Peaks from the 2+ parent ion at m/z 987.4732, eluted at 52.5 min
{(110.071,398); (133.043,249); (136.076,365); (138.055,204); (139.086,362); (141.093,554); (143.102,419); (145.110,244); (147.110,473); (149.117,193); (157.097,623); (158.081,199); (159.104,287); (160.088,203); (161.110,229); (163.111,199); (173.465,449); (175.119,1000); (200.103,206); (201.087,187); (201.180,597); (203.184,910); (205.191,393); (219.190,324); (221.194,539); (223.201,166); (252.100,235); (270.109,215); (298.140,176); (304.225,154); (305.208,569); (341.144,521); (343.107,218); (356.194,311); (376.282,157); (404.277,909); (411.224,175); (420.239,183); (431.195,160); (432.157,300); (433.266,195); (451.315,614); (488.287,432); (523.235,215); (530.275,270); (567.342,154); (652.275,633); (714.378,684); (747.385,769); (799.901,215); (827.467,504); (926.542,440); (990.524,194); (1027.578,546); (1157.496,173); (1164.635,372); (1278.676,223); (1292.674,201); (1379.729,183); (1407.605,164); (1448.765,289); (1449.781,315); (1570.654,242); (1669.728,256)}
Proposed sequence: (itraq8)-VYSYYNLDESC(cam)TR
Posterior probability: 90%
Chemical formula: C79[13C]7H128N21[15N]O29S | Bond coverage: 6 of 12 | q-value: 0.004 | Observed mass: 1972.932 Da | Order not shown by the fragments: S3-Y4, Y5-D8, S10-T12
Assignments: y1 (175.119); y4 (523.235); y5 (652.275); y9 (1157.496); y11 (1407.605); y12 (1570.654); b1 (404.277); b2 (567.342); a1 (376.282); Imm-C(cam) (133.043); Imm-Y (136.076)

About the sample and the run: Sample origin: Sus scrofa domesticus. The sample: run type: fraction series; strain: Duroc x Landrace x Large White crossbred; material: longissimus dorsi skeletal muscle; multiplexed diets: control (1.31% lysine), lysine deficiency (0.83% lysine), lysine rescue, pooled reference; fraction: 12. Cleaved with trypsin. Instrument: Orbitrap Fusion, HCD.